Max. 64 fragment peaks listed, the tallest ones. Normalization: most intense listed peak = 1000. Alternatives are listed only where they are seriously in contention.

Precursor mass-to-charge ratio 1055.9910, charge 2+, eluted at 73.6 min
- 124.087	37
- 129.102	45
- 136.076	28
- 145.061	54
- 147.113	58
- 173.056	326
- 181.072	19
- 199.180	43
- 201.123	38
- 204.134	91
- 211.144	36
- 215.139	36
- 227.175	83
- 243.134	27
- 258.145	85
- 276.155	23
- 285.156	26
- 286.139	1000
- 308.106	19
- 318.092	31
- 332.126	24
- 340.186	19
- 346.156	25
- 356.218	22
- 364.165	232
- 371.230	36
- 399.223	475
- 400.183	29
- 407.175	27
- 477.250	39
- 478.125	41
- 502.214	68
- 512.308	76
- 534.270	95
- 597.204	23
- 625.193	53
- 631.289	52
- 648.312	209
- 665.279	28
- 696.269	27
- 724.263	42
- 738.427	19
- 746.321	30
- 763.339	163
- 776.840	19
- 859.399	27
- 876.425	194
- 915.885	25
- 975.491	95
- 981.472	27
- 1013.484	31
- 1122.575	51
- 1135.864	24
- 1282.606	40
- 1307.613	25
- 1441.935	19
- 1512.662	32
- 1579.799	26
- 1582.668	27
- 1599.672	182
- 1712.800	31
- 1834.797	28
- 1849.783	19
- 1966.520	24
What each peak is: y1 +K 147.113, y2 +G 204.134, y3 +C[Carbamidomethyl] 364.165, y4 +L 477.250, y5 +G 534.270, y6 +N 648.312, y7 +D 763.339, y8 +L 876.425, y9 +V 975.491, y14 1599.672, b1 +[Carbamyl]-E 173.056, b2 +L 286.139, b3 +L 399.223, b4 +I 512.308, y1-H2O 129.102, y3-H2O 346.156, y6-NH3 631.289, y8-NH3 859.399, a1 145.061, a2 258.145, a3 371.230, internal LL-CO 199.180, internal IS 201.123, internal LL 227.175, internal NGL 285.156, internal C[Carbamidomethyl]F 308.106, internal SDD 318.092, internal LDNG 400.183, internal C[Carbamidomethyl]FV 407.175, internal SDDC[Carbamidomethyl] 478.125
Proposed peptides: {"[Carbamyl]-ELLISDDC[Carbamidomethyl]FVLDNGLC[Carbamidomethyl]GK": "99%"}
Modifications: carbamylation on the N-terminus, carbamidomethylation on C8 and carbamidomethylation on C16; Calculated mass: 2109.9711 Da; Precursor mass error: -1.7 ppm; Explained intensity: 79%; Backbone bonds with an ion: 13 of 17; Source protein: Macrophage-capping protein (CAPG, P40121); Position in protein: 275-292; Neutral mass: 2109.967 Da; Order not shown by the fragments: S5-F9

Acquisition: The sample comes from Homo sapiens. Recorded for this sample: clinical group: histologically normal; time: adult; material: monocytes; extract: basic reversed-phase peptide fractionation; method: basic reversed-phase fractionation, LTQ Orbitrap Elite; fraction: 10. Fragmented using HCD.